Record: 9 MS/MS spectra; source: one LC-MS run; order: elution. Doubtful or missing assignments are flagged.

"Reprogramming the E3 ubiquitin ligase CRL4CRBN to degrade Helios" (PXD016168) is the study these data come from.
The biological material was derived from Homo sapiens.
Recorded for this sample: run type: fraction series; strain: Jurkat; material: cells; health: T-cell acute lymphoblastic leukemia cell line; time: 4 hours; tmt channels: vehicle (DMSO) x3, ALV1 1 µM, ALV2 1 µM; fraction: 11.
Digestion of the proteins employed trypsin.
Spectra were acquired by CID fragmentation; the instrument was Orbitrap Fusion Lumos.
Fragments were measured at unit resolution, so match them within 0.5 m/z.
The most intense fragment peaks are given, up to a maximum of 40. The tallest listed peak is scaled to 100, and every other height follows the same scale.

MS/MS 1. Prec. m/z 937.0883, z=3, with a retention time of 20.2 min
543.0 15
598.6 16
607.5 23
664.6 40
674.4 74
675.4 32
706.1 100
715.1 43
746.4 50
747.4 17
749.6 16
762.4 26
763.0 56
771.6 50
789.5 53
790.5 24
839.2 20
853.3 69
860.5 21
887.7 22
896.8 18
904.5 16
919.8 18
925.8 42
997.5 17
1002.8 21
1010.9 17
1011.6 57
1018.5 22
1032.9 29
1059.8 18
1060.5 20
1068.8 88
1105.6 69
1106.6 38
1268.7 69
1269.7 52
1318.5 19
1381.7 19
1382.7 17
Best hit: [TMT6plex]-NASEDNHSENTLYSNDN[Deamidated]GSNLQR
Certainty: probable
Marked peaks:
674.4	y6
789.5	y7
904.5	y8
1018.5	y9
1105.6	y10
1268.7	y11
1381.7	y12
1032.9	y18^2+
746.4	b5
860.5	b6
997.5	b7
543.0	b8^2+
607.5	b9^2+
664.6	b10^2+
715.1	b11^2+
771.6	b12^2+
853.3	b13^2+
896.8	b14^2+
1010.9	b16^2+
1068.8	b17^2+
1318.5	b22^2+
706.1	b11-H2O^2+
762.4	b12-H2O^2+
675.4	y6 M+1
747.4	b5 M+1
790.5	y7 M+1
1106.6	y10 M+1
1269.7	y11 M+1
1382.7	y12 M+1

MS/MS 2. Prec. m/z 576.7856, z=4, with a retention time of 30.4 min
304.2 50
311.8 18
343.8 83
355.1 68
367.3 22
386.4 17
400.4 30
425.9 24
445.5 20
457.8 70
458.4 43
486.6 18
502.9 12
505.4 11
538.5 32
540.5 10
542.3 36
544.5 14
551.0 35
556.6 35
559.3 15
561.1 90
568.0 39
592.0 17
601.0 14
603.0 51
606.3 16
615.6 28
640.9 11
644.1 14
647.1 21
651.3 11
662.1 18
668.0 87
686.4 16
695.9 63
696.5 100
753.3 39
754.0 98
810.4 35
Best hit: [TMT6plex]-HM[Oxidation]GDLN[Deamidated]GEEADK[TMT6plex]LDER
Certainty: confident
Marked peaks:
304.2	y2
538.5	y7^2+
603.0	y8^2+
695.9	y10^2+
753.3	y11^2+
810.4	y12^2+
540.5	y12^3+
367.3	b1
686.4	b4
343.8	b4^2+
400.4	b5^2+
457.8	b6^2+
486.6	b7^2+
551.0	b8^2+
615.6	b9^2+
606.3	b9-H2O^2+
445.5	y5^2+ or y9^3+
502.9	y6^2+ or y11^3+

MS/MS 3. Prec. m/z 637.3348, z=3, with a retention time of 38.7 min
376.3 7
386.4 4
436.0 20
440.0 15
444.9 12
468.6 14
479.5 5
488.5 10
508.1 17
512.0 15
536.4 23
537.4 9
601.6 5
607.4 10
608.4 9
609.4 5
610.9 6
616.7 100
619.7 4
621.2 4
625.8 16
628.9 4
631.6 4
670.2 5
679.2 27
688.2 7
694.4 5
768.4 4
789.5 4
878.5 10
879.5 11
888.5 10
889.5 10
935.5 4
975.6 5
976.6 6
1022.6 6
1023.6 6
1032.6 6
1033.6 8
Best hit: [TMT6plex]-MAAAGGTVSGPSSAC[Carbamidomethyl]K[TMT6plex]
Certainty: confident
Marked peaks:
376.3	y1
536.4	y2
607.4	y3
694.4	y4
878.5	y6
440.0	y6^2+
935.5	y7
1022.6	y8
512.0	y8^2+
789.5	b7
888.5	b8
444.9	b8^2+
975.6	b9
488.5	b9^2+
1032.6	b10
436.0	b8-H2O^2+
479.5	b9-H2O^2+
508.1	b10-H2O^2+
537.4	y2 M+1

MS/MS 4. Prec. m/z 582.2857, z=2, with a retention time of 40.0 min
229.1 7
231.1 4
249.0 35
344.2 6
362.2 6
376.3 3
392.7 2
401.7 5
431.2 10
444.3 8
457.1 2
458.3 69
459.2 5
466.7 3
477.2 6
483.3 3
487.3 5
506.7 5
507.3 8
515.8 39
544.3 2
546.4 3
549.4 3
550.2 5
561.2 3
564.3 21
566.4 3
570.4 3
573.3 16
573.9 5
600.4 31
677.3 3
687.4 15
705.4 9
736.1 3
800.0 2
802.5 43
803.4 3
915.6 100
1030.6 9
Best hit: [TMT6plex]-EQISDIDD
Certainty: confident
Marked peaks:
249.0	y2
362.2	y3
477.2	y4
564.3	y5
677.3	y6
487.3	b2
600.4	b3
687.4	b4
802.5	b5
915.6	b6
1030.6	b7
231.1	y2-H2O
344.2	y3-H2O
546.4	y5-H2O
573.3	parent-H2O^2+
803.4	b5 M+1

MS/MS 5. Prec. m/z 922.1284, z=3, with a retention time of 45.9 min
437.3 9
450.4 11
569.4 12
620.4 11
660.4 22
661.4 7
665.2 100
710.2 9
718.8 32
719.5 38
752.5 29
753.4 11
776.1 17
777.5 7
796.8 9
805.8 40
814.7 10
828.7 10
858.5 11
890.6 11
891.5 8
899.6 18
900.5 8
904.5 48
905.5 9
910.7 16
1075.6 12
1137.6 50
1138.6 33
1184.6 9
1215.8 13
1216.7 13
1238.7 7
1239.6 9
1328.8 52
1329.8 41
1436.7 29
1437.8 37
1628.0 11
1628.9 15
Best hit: [TMT6plex]-SSQQPAASTQLPTTPSSNPSGLNQH
Certainty: probable
Marked peaks:
752.5	y7
1137.6	y11
569.4	y11^2+
1238.7	y12
1436.7	y14
718.8	y14^2+
660.4	b4
899.6	b7
450.4	b7^2+
1328.8	b11
665.2	b11^2+
1628.0	b14
814.7	b14^2+
1184.6	b22^2+
805.8	b14-H2O^2+
1215.8	b10 or y24-H2O^2+
753.4	y7 M+1
900.5	b7 M+1
1138.6	y11 M+1
1329.8	b11 M+1

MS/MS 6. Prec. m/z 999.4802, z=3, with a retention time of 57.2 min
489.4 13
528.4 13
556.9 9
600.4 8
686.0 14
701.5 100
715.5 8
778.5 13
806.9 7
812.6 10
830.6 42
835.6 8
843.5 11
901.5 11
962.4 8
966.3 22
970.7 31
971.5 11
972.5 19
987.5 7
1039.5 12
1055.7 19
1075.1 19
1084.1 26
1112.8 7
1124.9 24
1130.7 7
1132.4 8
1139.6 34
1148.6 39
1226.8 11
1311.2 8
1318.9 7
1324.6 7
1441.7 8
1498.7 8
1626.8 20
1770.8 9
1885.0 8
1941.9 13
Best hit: [TMT6plex]-ELQDGAESN[Ammonia-loss]GGGGGGGAGSGGGPGAEPDLK[TMT6plex]
Certainty: likely
Marked peaks:
489.4	y2
701.5	y4
830.6	y5
901.5	y6
1055.7	y8
528.4	y8^2+
1112.8	y9
556.9	y9^2+
1226.8	y11
686.0	y13^2+
806.9	y17^2+
835.6	y18^2+
600.4	b3
715.5	b4
843.5	b6
972.5	b7
1498.7	b15
1626.8	b17
1770.8	b19
1885.0	b21
1941.9	b22
1084.1	b25^2+
1148.6	b26^2+
812.6	y5-H2O
1132.4	y26-H2O^2+
1039.5	b24-H2O^2+
1075.1	b25-H2O^2+
778.5	y16^2+ or b16^2+
1139.6	b26-H2O^2+ or b9-NH3

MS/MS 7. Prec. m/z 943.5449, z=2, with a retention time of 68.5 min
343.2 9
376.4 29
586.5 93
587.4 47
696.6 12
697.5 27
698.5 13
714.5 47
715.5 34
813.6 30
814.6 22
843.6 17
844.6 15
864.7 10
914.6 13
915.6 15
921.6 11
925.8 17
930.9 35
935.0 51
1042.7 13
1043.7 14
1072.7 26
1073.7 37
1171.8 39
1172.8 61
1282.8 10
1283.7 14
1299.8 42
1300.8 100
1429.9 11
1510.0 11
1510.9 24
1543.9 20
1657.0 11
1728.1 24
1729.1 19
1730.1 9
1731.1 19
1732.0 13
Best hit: [TMT6plex]-LN[Deamidated]EQVTQEQPLK[TMT6plex]
Certainty: probable
Marked peaks:
376.4	y1
586.5	y3
714.5	y4
843.6	y5
1072.7	y7
1171.8	y8
1299.8	y9
1543.9	y11
343.2	b1
814.6	b5
915.6	b6
1043.7	b7
1172.8	b8
1300.8	b9
1510.9	b11
696.6	y4-H2O
1283.7	b9-NH3
697.5	y4-NH3 or b4-H2O
1282.8	y9-NH3 or b9-H2O
935.0	parent-H2O^2+

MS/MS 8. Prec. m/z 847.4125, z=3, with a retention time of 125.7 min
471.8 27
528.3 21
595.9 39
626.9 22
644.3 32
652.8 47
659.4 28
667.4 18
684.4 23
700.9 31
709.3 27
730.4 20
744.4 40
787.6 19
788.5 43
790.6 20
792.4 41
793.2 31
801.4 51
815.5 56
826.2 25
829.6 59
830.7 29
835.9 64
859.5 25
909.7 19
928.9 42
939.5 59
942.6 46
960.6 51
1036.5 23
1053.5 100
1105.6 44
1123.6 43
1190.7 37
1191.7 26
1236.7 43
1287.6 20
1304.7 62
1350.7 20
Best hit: [TMT6plex]-NLAMEATYINHNFSQQ[Deamidated]C[Carbamidomethyl]LR
Certainty: possible
Alternative assignments: [TMT6plex]-NLAMEATYINHNFSQ[Deamidated]QC[Carbamidomethyl]LR (possible)
Marked peaks for the leading candidate:
792.4	y6
939.5	y7
1053.5	y8
1190.7	y9
595.9	y9^2+
1304.7	y10
652.8	y10^2+
709.3	y11^2+
659.4	b4
788.5	b5
859.5	b6
960.6	b7
1123.6	b8
1236.7	b9
1350.7	b10
744.4	b11^2+
801.4	b12^2+
1036.5	y8-NH3
1287.6	y10-NH3
942.6	b7-H2O
1105.6	b8-H2O
909.7	b14-H2O^2+
1191.7	y9 M+1

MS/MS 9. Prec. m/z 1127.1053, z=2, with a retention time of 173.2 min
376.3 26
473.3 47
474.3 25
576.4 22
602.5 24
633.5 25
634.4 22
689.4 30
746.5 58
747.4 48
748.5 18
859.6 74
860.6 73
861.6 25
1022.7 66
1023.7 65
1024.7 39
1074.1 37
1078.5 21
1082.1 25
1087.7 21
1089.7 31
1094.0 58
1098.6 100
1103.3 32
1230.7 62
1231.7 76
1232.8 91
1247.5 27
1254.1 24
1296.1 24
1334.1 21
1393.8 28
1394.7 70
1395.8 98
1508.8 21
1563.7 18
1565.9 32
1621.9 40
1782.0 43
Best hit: [TMT6plex]-SC[Carbamidomethyl]VLGIYPQC[Carbamidomethyl]VLC[Carbamidomethyl]PK[TMT6plex] at M+1
Certainty: confident
Marked peaks:
376.3	y1
473.3	y2
633.5	y3
1230.7	y8
1393.8	y9
1563.7	y11
576.4	b3
689.4	b4
859.6	b6
1022.7	b7
746.5	y4 or b5